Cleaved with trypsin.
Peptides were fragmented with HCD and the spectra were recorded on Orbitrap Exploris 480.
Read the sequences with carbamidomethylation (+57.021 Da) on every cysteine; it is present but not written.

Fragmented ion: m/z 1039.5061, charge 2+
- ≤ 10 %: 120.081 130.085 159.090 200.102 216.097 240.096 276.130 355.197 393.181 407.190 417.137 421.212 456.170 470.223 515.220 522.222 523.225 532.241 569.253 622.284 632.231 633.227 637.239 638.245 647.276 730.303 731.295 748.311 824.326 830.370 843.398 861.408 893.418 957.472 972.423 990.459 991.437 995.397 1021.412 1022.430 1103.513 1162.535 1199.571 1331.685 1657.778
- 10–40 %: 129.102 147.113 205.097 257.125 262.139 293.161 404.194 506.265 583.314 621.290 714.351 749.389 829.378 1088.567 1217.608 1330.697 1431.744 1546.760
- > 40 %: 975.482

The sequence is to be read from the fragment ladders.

Converting the precursor at m/z 1039.5061 (2+) to neutral mass gives 2076.998 Da.

Stepping through the y ions from the C-terminus, beginning from water plus a proton (19.018):
y1 147.113: +128.095 = K
y2 262.139: +115.026 = D
y3 393.181: +131.042 = M
y4 506.265: +113.084 = L/I
y5 621.290: +115.025 = D
y6 749.389: +128.099 = K
y8 975.482: +226.093 = a gap consistent with E + P
y9 1088.567: +113.085 = L/I
y10 1217.608: +129.041 = E
y11 1330.697: +113.089 = L/I
y12 1431.744: +101.047 = T
y13 1546.760: +115.016 = D
From the end of the y ladder to the whole peptide (MH+): 531.24 = a stretch that the mass alone does not identify

b series, read from the N-terminus, beginning at a proton (1.007):
b2 205.097: +204.090 = a gap consistent with F + G
b3 276.130: +71.033 = A
b4 404.194: +128.064 = Q
b6 647.276: +243.082 = a gap consistent with D + Q, or E + N, or G + W
b8 861.408: +214.132 = a gap consistent with L/I + T
b9 990.459: +129.051 = E

Across the two ladders, b 404.194 to the complement of y 1546.760: 128.06 = Q

Reading, N- to C-terminus: <204.090>AQQDTLEL<226.093>KDLMDK (unresolved stretches are given as masses). Each L may be isoleucine.

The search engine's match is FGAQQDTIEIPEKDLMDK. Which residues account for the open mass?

FG accounts for the 204.090 gap (calc. 204.090).
PE accounts for the 226.093 gap (calc. 226.095).
Whole peptide: calculated 2077.004 Da, measured 2076.998.

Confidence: 0.99
Interpreted peaks: F immonium = 120.081 | y1-H2O = 129.102 | y1-NH3 = 130.085 | y1 = 147.113 | int(AQ) = 200.102 | b2 = 205.097 | int(QQ) = 257.125 | y2 = 262.139 | b3 = 276.130 | int(PEK) = 355.197 | y3 = 393.181 | b4 = 404.194 | int(PEKD) = 470.223 | y4 = 506.265 | b5-NH3 = 515.220 | y5 = 621.290 | b6 = 647.276 | int(PEKDLM) = 714.351 | b7-NH3 = 731.295 | y6 = 749.389 | b8-H2O = 843.398 | b8 = 861.408 | y8-H2O = 957.472 | y8 = 975.482 | b9 = 990.459 | y9 = 1088.567 | y10 = 1217.608 | y11 = 1330.697 | y12 = 1431.744 | y13 = 1546.760 | y14-NH3 = 1657.778